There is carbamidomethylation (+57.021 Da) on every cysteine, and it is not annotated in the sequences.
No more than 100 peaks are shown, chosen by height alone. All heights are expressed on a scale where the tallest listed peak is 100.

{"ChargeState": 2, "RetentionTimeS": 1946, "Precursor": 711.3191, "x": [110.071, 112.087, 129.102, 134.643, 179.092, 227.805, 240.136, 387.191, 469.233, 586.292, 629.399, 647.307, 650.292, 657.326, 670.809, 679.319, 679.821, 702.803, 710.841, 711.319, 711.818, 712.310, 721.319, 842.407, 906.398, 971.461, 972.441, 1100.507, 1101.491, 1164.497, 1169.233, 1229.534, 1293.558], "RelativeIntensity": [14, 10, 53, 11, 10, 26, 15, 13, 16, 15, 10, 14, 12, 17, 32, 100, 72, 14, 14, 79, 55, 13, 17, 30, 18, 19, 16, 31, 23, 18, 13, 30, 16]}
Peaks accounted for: 650.292 [y6] | 721.319 [y7] | 906.398 [y9] | 1164.497 [y11] | 1293.558 [y12] | 387.191 [b3] | 971.461 [b10] | 1100.507 [b11] | 240.136 [b2-H2O] | 1229.534 [b12-H2O] | 702.803 [prec-NH3(2+)] | 112.087 [imm. R-NH3]
Candidate: KEEEGQAGAAEM(ox)R
Confidence: 0.99
Mods: oxidation on M12
Formula: C55H92N18O24S
Theoretical neutral mass: 1420.6253 Da
Precursor mass error: -1.1 ppm
Protein: CDK5 regulatory subunit-associated protein 3 (Cdk5rap3, Q99LM2)
Protein positions: 146-158
Organism: Mus musculus

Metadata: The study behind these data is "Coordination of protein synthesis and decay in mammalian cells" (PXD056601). Sample origin: Mus musculus. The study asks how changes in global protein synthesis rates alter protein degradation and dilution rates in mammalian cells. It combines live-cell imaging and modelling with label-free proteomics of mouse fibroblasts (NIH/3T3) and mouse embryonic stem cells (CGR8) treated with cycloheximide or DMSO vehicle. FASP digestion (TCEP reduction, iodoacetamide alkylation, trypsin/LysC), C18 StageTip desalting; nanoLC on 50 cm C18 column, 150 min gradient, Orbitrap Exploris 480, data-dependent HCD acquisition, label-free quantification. The enzyme used for digestion was trypsin. Run on Orbitrap Exploris 480, fragmented with HCD.